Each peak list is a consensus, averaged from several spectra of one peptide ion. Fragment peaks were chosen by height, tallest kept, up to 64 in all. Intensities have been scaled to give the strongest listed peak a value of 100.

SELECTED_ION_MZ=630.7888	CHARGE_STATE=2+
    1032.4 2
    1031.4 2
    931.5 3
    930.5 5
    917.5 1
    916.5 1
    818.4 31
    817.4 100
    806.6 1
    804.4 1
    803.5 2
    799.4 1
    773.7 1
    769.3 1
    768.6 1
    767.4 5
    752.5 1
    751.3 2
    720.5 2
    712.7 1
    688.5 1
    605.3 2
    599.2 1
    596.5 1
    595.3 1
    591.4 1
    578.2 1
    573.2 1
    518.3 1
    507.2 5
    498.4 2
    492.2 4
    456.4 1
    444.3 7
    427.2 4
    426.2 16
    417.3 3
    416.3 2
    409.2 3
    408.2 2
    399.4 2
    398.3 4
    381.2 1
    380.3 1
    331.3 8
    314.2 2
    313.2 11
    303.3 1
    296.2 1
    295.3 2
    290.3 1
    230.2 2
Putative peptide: DNTLPDLSDDR, probability 99%
Modified residues: none
Chemical formula: C50H81N15O23
Monoisotopic mass: 1259.5630 Da
Explained intensity: 75%
Bonds covered: 5 of 10
Protein: Protein AsmA (asmA, P28249)
Stretches of unproven order: D1-N2, P5-D6, S8-R11
What each peak is: 313.2 = b3-H2O, 331.3 = b3, 409.2 = y7 2+, 416.3 = a4, 426.2 = b4-H2O, 444.3 = b4, 492.2 = y4, 605.3 = y5, 751.3 = b7-H2O, 817.4 = y7, 818.4 = y7 13C, 930.5 = y8, 931.5 = y8 13C, 1031.4 = y9

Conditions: Sampled organism(s): Escherichia coli. Ions fragmented via CID. MS2 resolution: low (0.5 m/z tolerance).